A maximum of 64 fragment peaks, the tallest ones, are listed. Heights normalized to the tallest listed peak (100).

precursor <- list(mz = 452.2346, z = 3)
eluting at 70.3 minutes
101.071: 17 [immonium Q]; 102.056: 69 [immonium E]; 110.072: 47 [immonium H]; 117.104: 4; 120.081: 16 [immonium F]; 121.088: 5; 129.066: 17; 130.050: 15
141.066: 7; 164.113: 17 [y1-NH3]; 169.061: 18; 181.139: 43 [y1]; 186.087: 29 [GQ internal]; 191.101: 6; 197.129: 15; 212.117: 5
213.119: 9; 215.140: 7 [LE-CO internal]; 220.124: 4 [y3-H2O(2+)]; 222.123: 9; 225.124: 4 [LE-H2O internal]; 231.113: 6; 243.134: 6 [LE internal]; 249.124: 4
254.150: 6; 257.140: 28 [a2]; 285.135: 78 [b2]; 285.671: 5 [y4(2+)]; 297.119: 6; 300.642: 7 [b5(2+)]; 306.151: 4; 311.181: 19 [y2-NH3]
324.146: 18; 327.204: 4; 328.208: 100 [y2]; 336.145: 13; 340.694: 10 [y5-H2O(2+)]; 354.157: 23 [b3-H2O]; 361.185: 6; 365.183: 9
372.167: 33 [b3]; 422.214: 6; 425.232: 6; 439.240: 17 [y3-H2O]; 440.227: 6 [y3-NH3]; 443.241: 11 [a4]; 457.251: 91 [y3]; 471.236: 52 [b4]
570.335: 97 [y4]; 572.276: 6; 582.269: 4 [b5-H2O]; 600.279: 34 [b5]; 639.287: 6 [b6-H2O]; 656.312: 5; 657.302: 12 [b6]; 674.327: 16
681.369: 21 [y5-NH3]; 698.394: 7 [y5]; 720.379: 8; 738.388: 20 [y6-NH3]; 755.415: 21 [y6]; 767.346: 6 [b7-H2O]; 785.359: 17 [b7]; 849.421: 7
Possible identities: {"HFSVEGQLEFR(+6.02)": "99%"}
Modifications: a heavy SILAC label on R11
Calculated mass: 1353.6773 Da
Share of listed intensity explained: 80%
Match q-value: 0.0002

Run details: The sample was taken from Homo sapiens. Sample conditions: strain: SNU-1; material: cells; health: stomach cancer; fraction: fraction 7. Enzyme used for proteolysis: trypsin. Acquisition details: instrument Q Exactive, fragmentation HCD.